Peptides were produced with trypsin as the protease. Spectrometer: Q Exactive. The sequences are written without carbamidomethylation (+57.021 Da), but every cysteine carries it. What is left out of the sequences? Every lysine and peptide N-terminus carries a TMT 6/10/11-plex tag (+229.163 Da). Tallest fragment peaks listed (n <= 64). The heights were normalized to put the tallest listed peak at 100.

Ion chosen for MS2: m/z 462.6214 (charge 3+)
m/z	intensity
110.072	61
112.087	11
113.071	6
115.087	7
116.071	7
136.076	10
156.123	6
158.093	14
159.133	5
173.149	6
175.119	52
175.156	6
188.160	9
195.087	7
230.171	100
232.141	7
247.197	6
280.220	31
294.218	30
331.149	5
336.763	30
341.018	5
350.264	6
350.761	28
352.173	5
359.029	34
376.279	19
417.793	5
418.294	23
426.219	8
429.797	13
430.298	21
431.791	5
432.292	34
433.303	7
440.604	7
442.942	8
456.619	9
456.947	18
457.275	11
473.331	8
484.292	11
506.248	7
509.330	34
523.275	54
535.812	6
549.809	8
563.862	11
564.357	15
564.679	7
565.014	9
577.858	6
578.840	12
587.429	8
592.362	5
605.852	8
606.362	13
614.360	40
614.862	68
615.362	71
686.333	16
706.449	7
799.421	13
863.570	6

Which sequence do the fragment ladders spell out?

Charge 3+ and m/z 462.6214 put the neutral mass of the precursor at 1384.842 Da.

y ladder as read from the C-terminus, with water plus a proton (19.018) as the base:
y1 175.119: +156.101 = R
y2 232.141: +57.022 = G
y4 426.219: +194.078 = a gap (could be G + H, in either order)
y5 523.275: +97.056 = P
y6 686.333: +163.058 = Y
y7 799.421: +113.088 = L/I
What is left from the last y ion to MH+: 586.43 = K(+229.16) with the terminal +229.16

b ladder as read from the N-terminus, with a proton (1.007) as the base:
b1 587.429: +586.422 = K(+229.16) with the terminal +229.16
b3 863.570: +276.141 = a gap (could be L/I + Y, in either order)

Reading, N- to C-terminus: KLYP[194.078]GR (unresolved stretches are given as masses). Any L could be I.

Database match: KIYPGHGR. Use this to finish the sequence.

Gap 194.078 -> GH (194.080)
Whole peptide: calculated 1384.834 Da, measured 1384.842.

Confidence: 99%
Ions assigned: [(110.072, "immonium H"), (112.087, "immonium R-NH3"), (136.076, "immonium Y"), (158.093, "y1-NH3"), (175.119, "y1"), (230.171, "whole tag"), (232.141, "y2"), (294.218, "b1²⁺"), (350.761, "b2²⁺"), (352.173, "y3-NH3"), (426.219, "y4"), (432.292, "b3²⁺"), (456.619, "p-H2O³⁺"), (456.947, "p-NH3³⁺"), (506.248, "y5-NH3"), (509.330, "b5²⁺"), (523.275, "y5"), (577.858, "b6²⁺"), (587.429, "b1"), (606.362, "b7²⁺"), (686.333, "y6"), (799.421, "y7"), (863.570, "b3")]